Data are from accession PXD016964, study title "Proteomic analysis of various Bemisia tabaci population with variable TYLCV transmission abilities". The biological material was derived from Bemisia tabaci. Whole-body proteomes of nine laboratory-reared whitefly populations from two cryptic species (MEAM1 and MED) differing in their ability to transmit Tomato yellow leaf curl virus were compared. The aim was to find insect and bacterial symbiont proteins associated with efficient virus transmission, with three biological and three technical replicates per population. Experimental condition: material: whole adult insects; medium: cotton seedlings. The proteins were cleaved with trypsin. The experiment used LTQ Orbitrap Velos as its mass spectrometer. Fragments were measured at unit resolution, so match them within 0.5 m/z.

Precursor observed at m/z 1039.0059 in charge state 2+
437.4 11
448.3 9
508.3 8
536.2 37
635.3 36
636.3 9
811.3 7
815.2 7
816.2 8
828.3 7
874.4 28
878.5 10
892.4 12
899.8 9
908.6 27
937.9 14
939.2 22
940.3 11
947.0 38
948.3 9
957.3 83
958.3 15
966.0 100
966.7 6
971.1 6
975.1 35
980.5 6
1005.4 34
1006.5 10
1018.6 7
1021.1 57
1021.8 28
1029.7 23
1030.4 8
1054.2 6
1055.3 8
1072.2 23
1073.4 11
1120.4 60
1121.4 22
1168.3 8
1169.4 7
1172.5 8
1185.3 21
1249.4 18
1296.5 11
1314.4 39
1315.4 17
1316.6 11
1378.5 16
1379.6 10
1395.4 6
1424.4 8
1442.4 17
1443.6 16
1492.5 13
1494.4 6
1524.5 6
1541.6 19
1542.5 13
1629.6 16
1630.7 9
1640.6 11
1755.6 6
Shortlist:
  AIHDVVKEIDEENHWDK (99%)
Modified residues: none
Calculated mass: 2075.9912 Da
Error: +2.9 ppm
Share of listed intensity explained: 75%
Backbone bonds with an ion: 14 of 16
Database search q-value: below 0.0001
Protein match: Cytochrome b-c1 complex subunit 7 (BEMITA_LOCUS4059, A0A9P0EYU3)
Protein positions: 98-114
Protein's organism: Bemisia tabaci
Order not shown by the fragments: A1-I2, W15-D16
Fragment matches:
- 536.2: b(5)
- 635.3: b(6)
- 636.3: b(6) 13C
- 811.3: y(6)-NH3
- 815.2: b(14)++
- 828.3: y(6)
- 878.5: y(14)++
- 892.4: b(8)
- 937.9: y(15)-H2O++
- 939.2: y(7)-H2O
- 940.3: y(7)-H2O 13C
- 947.0: y(15)++
- 957.3: y(7)
- 958.3: y(7) 13C
- 966.0: b(16)++
- 1005.4: b(9)
- 1006.5: b(9) 13C
- 1029.7: precursor-H2O++
- 1054.2: y(8)-H2O
- 1055.3: y(8)-NH3
- 1072.2: y(8)
- 1073.4: y(8) 13C
- 1120.4: b(10)
- 1121.4: b(10) 13C
- 1168.3: y(9)-NH3
- 1169.4: y(9)-NH3 13C
- 1185.3: y(9)
- 1249.4: b(11)
- 1296.5: y(10)-H2O
- 1314.4: y(10)
- 1315.4: y(10) 13C
- 1378.5: b(12)
- 1379.6: b(12) 13C
- 1424.4: y(11)-H2O
- 1442.4: y(11)
- 1443.6: y(11) 13C
- 1492.5: b(13)
- 1524.5: y(12)-NH3
- 1541.6: y(12)
- 1542.5: y(12) 13C
- 1629.6: b(14)
- 1630.7: b(14) 13C
- 1640.6: y(13)
- 1755.6: y(14)